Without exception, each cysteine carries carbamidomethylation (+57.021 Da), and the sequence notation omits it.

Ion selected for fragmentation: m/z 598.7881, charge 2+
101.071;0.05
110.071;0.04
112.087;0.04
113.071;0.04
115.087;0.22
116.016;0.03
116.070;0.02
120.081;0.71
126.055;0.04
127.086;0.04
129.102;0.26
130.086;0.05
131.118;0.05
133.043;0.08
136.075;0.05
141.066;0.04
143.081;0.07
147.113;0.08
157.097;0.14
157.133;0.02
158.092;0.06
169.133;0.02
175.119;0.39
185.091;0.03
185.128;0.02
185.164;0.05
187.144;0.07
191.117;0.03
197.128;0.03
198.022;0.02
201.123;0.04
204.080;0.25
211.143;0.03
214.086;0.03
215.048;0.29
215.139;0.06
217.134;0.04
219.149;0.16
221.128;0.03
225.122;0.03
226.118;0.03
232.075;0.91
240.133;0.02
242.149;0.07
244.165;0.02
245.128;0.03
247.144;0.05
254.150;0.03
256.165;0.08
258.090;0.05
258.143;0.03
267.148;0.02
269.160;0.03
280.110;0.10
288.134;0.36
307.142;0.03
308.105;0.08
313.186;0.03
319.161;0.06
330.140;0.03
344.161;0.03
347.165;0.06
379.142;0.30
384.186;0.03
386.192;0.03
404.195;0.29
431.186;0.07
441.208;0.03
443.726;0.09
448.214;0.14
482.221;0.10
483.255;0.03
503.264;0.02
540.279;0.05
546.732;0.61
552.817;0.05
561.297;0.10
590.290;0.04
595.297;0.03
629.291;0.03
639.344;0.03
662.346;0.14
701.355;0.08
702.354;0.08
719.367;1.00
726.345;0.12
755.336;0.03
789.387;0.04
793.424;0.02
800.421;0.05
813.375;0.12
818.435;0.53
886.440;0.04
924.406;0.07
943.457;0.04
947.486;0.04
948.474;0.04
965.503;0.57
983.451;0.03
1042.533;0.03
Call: ACFVGTITGDR
Conf.: near certain
Modified residues: only the fixed ones; Elemental formula: C50H81N15O17S; Matched intensity: 60%; Backbone bonds with an ion: 8 of 10; Protein match: Phosphoribosylformylglycinamidine synthase (PFAS, O15067); Protein positions: 586-596; Organism: Homo sapiens
Ions assigned:
| m/z | ion |
|---|---|
| 112.09 | immonium R-NH3 |
| 120.08 | immonium F |
| 129.10 | int(VG-CO) |
| 133.04 | immonium C(cam) |
| 157.10 | int(VG) |
| 158.09 | y1-NH3+ |
| 175.12 | y1+ |
| 187.14 | int(TI-CO) |
| 197.13 | int(TI-H2O) |
| 204.08 | a2+ |
| 215.14 | int(TI) |
| 219.15 | int(FV-CO) |
| 232.08 | b2+ |
| 240.13 | int(VGT-H2O) |
| 247.14 | int(FV) |
| 258.14 | int(VGT) |
| 280.11 | int(CF-CO) |
| 308.11 | int(CF) |
| 330.14 | y3-NH3+ |
| 347.17 | y3+ |
| 379.14 | b3+ |
| 431.19 | y4-NH3+ |
| 448.21 | y4+ |
| 483.26 | y9++ |
| 561.30 | y5+ |
| 662.35 | y6+ |
| 701.36 | y7-H2O+ |
| 719.37 | y7+ |
| 800.42 | y8-H2O+ |
| 818.44 | y8+ |
| 947.49 | y9-H2O+ |
| 948.47 | y9-NH3+ |
| 965.50 | y9+ |

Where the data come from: Species: Homo sapiens. The sample: run type: fraction series; strain: HCCLM3; material: cells; health: hepatocellular carcinoma; method: Q Exactive, data-dependent LC-MS/MS. Fragmentation used: HCD.